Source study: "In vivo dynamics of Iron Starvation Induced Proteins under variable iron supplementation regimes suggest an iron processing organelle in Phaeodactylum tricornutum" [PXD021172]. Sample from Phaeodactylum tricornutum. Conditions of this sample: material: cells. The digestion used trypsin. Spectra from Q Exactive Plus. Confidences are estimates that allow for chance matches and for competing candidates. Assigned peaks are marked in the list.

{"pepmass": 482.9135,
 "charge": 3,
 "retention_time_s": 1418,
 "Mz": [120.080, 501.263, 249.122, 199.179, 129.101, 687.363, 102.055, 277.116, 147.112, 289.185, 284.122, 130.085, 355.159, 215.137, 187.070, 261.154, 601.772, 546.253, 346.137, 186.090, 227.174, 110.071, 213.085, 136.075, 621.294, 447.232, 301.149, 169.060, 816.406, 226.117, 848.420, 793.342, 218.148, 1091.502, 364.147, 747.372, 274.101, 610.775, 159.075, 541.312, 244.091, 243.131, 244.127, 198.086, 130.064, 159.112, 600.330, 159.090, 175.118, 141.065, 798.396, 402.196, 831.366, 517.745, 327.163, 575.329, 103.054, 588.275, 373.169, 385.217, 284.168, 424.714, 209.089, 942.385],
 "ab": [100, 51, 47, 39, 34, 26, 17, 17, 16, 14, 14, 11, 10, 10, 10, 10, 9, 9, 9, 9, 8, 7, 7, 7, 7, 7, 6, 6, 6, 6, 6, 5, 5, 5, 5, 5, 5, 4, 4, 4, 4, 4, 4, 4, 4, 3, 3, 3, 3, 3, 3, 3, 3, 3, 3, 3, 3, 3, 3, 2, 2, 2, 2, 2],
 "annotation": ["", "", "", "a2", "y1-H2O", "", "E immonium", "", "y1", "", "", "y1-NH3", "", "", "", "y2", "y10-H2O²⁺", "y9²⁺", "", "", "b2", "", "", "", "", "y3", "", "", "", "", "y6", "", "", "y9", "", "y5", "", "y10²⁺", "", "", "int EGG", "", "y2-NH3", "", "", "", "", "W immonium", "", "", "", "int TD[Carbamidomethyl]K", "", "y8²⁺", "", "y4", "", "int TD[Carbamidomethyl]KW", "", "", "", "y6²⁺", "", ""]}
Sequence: LLEGGETD[Carbamidomethyl]KWNK
Match probability: 0.85
Modifications: carbamidomethylation on D8
Elemental formula: C63H99N17O22
Calculated monoisotopic mass: 1445.7151 Da
Precursor error: +2.5 ppm
Matched intensity: 31%
Cleavages seen: 9 of 11
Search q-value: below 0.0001
Source protein: Adenosylhomocysteinase (PHATRDRAFT_18319, B7FT14)
Position in protein: 181-192
Organism: Phaeodactylum tricornutum
Measured neutral mass: 1445.719 Da
Order not shown by the fragments: G5-E6